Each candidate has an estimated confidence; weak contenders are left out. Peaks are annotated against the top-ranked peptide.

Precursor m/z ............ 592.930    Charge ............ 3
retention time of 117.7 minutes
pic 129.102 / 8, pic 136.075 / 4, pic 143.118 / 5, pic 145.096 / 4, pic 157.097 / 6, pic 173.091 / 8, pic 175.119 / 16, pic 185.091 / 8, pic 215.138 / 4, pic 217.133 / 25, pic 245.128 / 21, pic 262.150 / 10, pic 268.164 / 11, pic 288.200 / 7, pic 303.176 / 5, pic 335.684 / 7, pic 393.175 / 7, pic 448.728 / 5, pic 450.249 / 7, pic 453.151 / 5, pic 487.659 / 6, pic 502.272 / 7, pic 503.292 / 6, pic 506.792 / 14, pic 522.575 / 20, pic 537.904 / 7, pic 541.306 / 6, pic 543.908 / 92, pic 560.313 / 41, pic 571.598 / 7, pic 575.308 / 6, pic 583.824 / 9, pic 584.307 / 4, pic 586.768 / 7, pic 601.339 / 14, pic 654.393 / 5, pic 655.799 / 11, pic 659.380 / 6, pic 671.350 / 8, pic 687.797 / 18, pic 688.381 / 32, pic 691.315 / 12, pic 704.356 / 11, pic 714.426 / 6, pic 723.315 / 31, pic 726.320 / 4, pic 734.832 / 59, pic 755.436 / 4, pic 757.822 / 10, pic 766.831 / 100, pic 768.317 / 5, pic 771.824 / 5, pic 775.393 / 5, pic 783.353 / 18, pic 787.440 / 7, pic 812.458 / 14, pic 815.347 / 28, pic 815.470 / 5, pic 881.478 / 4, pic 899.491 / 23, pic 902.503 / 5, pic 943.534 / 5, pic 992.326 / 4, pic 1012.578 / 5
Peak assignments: 175.119 (y1 +R), 303.176 (y2 +Q), 503.292 (y4 +SI), 560.313 (y5 +G), 787.440 (y7 +VQ), 586.768 (y10^2 +M[Oxidation]E[Cation:Na]S), 687.797 (y12^2 +SD), 723.315 (y13^2 +A), 766.831 (y14^2 +S), 543.908 (y15^3 +P), 245.128 (b2 +FP), 671.350 (y6-NH3), 335.684 (y6-H2O^2), 655.799 (y12-CH4SO^2), 691.315 (y13-CH4SO^2), 734.832 (y14-CH4SO^2), 757.822 (y14-H2O^2), 217.133 (a2), 571.598 (precursor-CH4SO^3), 157.097 (int. PS-CO), 185.091 (int. PS)
First choice: FPSASDM[Oxidation]ESVQGSIQR, carrying a sodium ion in place of a proton (+21.982 Da) at an undetermined site, 90%
Observed mass: 1775.768 Da

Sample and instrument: The sample: organism: Synechococcus; treatment: cyanophage infection. The proteins had been digested by trypsin. The peptide ions were fragmented by HCD; the mass spectrometer was Q Exactive.